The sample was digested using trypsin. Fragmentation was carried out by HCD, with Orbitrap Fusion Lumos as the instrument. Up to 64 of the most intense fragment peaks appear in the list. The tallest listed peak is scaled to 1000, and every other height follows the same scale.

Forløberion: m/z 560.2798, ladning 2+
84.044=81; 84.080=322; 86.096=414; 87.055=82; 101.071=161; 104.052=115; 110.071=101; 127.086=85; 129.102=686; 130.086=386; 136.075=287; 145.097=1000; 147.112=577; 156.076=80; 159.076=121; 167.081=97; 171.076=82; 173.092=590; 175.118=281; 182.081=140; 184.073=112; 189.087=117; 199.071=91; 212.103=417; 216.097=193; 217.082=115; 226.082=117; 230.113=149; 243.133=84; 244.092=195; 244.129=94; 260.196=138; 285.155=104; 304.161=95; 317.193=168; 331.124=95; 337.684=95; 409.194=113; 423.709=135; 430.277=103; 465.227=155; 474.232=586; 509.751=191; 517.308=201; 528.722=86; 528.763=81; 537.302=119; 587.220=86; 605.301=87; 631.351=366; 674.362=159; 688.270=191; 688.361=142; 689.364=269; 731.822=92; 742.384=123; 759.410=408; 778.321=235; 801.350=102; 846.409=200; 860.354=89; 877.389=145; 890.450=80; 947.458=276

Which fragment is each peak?
147.112 y1+, 260.196 y2+, 537.302 y4+, 674.362 y5+, 337.684 y5++, 846.409 y7+, 423.709 y7++, 947.458 y8+, 474.232 y8++, 509.751 y9++, 173.092 b2+, 860.354 b8+, 129.102 y1-H2O+, 130.086 y1-NH3+, 465.227 y8-H2O++, 145.097 a2+, 159.076 int(TG), 212.103 int(ATG-H2O), 230.113 int(ATG), 84.080 imm(K-NH3), 86.096 imm(L/I), 87.055 imm(N), 110.071 imm(H), 136.075 imm(Y)

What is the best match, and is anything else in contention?
TATGDHNYIK
Estimated confidence: 90%
Other candidates: -

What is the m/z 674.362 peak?
You are looking at y5+ at m/z 674.362, which corresponds to the last 5 residues (HNYIK), charge 1+.